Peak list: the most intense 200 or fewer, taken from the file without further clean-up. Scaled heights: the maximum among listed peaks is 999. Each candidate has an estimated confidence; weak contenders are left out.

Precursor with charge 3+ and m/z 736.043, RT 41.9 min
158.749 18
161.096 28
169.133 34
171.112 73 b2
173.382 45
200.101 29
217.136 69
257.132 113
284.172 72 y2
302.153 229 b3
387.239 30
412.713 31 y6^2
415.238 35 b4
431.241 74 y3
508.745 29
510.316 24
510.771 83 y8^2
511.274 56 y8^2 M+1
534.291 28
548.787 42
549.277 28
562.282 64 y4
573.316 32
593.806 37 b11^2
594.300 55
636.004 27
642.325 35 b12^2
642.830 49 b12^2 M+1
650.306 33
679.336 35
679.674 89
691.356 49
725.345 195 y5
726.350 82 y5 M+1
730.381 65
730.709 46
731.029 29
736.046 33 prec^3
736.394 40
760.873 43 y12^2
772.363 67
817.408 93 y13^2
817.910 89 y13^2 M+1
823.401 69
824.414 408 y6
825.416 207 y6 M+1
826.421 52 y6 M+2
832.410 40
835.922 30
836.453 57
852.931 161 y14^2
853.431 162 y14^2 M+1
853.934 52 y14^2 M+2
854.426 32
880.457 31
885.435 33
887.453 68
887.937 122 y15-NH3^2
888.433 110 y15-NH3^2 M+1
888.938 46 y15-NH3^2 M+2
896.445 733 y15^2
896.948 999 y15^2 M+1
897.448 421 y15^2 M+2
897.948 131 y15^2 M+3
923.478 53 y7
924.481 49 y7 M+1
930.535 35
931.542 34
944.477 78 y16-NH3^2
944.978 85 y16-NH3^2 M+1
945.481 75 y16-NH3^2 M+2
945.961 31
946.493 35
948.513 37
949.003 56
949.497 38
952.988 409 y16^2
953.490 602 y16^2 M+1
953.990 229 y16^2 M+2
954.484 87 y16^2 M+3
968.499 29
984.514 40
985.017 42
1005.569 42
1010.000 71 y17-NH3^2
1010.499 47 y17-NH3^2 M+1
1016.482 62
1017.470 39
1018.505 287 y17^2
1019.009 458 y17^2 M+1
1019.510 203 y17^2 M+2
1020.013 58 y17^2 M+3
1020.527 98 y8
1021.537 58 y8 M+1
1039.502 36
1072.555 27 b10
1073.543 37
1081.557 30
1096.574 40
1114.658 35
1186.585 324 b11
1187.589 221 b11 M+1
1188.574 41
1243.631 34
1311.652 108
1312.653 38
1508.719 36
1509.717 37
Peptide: GLMISAIRDDNPVVYMFHK - 99%
Modifications: none
Theoretical neutral mass: 2205.1075 Da
Intensity explained: 78%
Source protein: Acetoin:2,6-dichlorophenolindophenol oxidoreductase subunit beta (acoB, A0A0D8FYN8)
Protein positions: 168-186
Order taken from the database: G1-L2, R8-D10, H18-K19

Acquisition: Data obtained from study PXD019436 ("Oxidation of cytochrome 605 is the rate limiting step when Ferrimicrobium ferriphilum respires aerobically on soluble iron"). Sample species: Ferrimicrobium acidiphilum DSM 19497. Sample details: strain: DSM 19497; material: cells. Digestion enzyme: trypsin. The peptide ions were fragmented by HCD; the mass spectrometer was Orbitrap Fusion.